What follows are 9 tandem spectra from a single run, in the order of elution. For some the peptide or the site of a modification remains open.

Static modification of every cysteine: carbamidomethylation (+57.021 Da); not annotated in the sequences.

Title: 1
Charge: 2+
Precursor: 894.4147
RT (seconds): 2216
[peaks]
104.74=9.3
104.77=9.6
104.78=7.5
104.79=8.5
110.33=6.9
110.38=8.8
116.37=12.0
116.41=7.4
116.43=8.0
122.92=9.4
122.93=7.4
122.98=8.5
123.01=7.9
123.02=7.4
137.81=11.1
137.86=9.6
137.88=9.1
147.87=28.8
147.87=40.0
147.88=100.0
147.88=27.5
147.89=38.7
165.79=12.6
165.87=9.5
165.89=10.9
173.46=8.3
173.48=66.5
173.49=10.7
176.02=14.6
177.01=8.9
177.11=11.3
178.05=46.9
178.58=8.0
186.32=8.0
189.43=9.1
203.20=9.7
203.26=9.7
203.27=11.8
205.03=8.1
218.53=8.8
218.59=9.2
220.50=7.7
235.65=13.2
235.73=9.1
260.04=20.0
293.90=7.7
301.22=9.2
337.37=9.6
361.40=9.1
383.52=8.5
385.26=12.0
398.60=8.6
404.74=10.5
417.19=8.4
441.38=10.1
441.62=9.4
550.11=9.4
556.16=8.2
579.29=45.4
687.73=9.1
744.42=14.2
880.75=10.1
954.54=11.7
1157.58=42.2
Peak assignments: 385.26 (y3), 744.42 (y6), 1157.58 (y10), 579.29 (y10(2+))
Peptide matches:
#1 ALESDDPNSDACKPIR - 0.60

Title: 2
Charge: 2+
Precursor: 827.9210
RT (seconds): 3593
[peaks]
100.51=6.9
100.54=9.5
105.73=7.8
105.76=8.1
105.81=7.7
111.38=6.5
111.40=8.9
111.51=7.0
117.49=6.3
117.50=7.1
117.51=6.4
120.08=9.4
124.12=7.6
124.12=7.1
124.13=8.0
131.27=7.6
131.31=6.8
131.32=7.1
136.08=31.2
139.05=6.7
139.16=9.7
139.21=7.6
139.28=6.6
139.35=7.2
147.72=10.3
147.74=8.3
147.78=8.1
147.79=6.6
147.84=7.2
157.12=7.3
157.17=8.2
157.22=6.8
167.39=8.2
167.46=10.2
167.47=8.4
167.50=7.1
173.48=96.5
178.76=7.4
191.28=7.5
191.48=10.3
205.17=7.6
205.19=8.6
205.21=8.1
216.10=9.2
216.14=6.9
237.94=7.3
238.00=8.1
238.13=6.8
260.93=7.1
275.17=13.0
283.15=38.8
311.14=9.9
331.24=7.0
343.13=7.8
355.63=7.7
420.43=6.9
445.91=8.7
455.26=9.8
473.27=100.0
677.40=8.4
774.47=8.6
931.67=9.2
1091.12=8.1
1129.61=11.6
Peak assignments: 275.17 (y2), 473.27 (y4), 1129.61 (y10), 311.14 (b2), 455.26 (y4-H2O), 283.15 (a2), 120.08 (imm. F), 136.08 (imm. Y)
Peptide matches:
#1 YFSQVDTELVPTQK - 0.90

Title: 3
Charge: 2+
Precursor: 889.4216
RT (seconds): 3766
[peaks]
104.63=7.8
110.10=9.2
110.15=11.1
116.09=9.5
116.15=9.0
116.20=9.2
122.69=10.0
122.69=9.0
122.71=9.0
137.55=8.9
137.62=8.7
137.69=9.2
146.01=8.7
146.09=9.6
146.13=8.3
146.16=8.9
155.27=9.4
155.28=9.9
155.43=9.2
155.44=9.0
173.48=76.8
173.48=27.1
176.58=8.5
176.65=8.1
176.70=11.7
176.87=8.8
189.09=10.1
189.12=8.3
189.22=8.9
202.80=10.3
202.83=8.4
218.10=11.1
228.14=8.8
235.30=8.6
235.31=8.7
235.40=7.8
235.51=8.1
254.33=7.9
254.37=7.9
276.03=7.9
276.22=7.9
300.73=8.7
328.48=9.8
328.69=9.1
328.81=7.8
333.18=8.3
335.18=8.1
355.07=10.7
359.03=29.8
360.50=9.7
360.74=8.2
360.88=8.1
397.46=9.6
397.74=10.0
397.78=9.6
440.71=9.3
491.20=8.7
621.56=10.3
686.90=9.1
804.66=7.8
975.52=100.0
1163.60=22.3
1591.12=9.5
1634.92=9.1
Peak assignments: 335.18 (y3), 975.52 (y9), 1163.60 (y11), 228.14 (b2)
Peptide matches:
#1 LNEEEGMPVETTLMGK - 0.90

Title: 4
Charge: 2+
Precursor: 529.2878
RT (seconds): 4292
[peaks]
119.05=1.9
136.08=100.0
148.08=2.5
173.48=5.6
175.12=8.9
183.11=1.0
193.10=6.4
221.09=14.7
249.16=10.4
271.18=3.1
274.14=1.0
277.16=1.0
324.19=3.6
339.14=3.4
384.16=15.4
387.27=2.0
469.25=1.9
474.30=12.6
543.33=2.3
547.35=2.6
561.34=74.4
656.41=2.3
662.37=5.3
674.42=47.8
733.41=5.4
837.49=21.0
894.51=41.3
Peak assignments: 175.12 (y1), 387.27 (y3), 474.30 (y4), 561.34 (y5), 674.42 (y6), 837.49 (y7), 894.51 (y8), 221.09 (b2), 384.16 (b3), 271.18 (y2-NH3), 543.33 (y5-H2O), 656.41 (y6-H2O), 193.10 (a2), 249.16 (internal-YI-CO), 274.14 (internal-SSV), 277.16 (internal-YI), 136.08 (imm. Y)
Peptide matches:
#1 YGYISSVLR - 0.99

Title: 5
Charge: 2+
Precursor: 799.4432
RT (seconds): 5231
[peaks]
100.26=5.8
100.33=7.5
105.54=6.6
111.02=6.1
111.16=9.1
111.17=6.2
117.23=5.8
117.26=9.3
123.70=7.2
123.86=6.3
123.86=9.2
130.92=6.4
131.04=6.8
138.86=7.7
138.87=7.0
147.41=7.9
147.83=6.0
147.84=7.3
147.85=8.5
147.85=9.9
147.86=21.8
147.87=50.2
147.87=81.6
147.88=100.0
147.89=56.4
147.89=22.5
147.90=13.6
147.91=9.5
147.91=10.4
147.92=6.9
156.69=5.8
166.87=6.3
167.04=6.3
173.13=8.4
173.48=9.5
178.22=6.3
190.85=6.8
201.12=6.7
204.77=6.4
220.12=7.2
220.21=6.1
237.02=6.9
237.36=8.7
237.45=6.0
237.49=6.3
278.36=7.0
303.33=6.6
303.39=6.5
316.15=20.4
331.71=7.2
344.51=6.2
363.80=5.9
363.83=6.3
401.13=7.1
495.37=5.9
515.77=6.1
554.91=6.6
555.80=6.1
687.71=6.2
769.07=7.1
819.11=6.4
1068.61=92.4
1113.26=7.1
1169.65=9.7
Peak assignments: 1068.61 (y10), 1169.65 (y11), 201.12 (b2), 316.15 (b3), 173.13 (a2)
Peptide matches:
#1 TVDLTPLGVDVEALR - 0.90

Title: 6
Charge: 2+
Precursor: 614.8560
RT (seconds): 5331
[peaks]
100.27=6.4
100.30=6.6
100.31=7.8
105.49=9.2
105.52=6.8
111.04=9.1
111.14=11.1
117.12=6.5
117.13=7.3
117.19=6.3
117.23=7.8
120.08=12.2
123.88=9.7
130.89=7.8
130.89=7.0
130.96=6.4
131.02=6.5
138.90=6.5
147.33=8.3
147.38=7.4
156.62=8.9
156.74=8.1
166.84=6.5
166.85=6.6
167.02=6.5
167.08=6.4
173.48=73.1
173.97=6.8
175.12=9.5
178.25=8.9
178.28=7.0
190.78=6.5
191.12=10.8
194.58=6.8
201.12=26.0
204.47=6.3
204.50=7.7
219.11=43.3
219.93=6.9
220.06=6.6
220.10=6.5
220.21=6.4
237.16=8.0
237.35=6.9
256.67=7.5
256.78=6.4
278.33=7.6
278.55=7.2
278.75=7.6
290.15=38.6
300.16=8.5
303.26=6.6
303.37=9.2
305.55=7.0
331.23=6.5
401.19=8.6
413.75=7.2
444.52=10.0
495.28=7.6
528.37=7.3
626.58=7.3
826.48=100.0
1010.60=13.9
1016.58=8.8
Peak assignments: 175.12 (y1), 413.75 (y7(2+)), 1010.60 (y9), 219.11 (b2), 290.15 (b3), 826.48 (b8), 191.12 (a2), 120.08 (imm. F)
Peptide matches:
#1 FAALPNLVLDR - 0.95

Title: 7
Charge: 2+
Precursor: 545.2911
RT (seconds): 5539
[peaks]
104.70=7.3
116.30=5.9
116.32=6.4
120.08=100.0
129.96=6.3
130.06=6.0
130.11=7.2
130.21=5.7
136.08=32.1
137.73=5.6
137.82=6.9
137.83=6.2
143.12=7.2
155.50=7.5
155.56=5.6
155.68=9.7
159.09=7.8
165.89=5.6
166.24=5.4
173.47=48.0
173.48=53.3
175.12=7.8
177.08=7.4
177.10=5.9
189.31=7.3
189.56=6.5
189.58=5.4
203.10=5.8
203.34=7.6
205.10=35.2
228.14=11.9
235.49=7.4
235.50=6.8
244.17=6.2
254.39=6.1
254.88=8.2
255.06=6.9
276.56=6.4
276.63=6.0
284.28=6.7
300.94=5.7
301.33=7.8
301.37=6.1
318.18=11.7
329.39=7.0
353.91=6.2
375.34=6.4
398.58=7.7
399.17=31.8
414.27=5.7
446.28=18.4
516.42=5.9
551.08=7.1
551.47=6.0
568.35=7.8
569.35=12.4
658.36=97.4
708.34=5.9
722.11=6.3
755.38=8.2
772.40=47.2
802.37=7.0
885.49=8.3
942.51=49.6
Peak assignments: 446.28 (y3), 658.36 (y5), 772.40 (y6), 885.49 (y7), 942.51 (y8), 205.10 (b2), 318.18 (b3), 755.38 (y6-NH3), 177.10 (a2), 228.14 (internal-LN), 399.17 (internal-PDW), 120.08 (imm. F), 159.09 (imm. W)
Peptide matches:
#1 FGLNPDWLK - 0.99

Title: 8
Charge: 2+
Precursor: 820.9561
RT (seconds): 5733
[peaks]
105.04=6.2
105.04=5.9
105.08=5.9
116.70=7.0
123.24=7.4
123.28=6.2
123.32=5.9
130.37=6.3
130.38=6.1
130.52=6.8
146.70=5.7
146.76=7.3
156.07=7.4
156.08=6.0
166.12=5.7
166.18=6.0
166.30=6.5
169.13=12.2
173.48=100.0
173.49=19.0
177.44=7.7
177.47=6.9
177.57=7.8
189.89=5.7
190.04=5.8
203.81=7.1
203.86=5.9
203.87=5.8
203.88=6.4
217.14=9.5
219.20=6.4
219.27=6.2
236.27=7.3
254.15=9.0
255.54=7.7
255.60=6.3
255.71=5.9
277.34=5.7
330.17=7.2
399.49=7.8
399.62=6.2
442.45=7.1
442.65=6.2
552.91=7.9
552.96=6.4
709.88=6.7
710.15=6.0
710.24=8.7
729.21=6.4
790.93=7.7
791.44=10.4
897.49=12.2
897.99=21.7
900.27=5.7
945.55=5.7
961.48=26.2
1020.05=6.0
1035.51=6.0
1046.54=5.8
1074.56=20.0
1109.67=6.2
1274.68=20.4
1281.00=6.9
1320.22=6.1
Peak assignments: 961.48 (y9), 1074.56 (y10), 1274.68 (y12)
Peptide matches:
#1 LPGVSLLGSSPEVMVR - 0.60

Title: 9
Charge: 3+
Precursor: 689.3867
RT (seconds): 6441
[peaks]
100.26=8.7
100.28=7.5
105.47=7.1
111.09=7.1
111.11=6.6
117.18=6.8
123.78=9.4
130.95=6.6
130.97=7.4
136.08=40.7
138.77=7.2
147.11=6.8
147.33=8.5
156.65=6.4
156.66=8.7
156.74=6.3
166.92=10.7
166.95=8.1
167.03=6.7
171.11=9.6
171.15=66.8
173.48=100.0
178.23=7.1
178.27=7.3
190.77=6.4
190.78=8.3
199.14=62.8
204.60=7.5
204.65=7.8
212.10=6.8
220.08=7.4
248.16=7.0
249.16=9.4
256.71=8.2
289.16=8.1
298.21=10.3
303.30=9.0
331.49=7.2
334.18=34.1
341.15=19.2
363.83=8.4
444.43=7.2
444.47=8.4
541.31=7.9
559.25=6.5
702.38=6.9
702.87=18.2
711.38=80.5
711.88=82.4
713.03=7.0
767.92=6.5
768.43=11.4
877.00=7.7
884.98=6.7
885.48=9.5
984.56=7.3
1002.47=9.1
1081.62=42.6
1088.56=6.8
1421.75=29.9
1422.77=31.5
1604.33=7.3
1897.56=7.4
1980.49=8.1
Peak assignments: 147.11 (y1), 248.16 (y2), 984.56 (y8), 1081.62 (y9), 541.31 (y9(2+)), 1421.75 (y12), 711.38 (y12(2+)), 767.92 (y13(2+)), 884.98 (y15(2+)), 199.14 (b2), 298.21 (b3), 702.38 (y12-H2O(2+)), 702.87 (y12-NH3(2+)), 171.15 (a2), 334.18 (internal-VAY), 341.15 (internal-PNE), 136.08 (imm. Y), 711.88 (y12(2+) 13C), 768.43 (y13(2+) 13C), 885.48 (y15(2+) 13C), 1422.77 (y12 13C)
Peptide matches:
#1 VVVAYIPNEPPRWPSLTK - 0.90

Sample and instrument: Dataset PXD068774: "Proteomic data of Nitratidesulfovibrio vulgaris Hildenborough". Taxonomy: Nitratidesulfovibrio vulgaris str. Hildenborough. Cell pellets freeze-thaw lysed, deoxycholate, DTT/IAA, in-solution trypsin digestion, BSA spike, C18 ziptip desalting; nanoLC C18 120-min gradient, Orbitrap Fusion positive mode, CID MS2 in ion trap, label-free. Proteolysis: trypsin. Acquisition details: instrument Orbitrap Fusion, fragmentation HCD.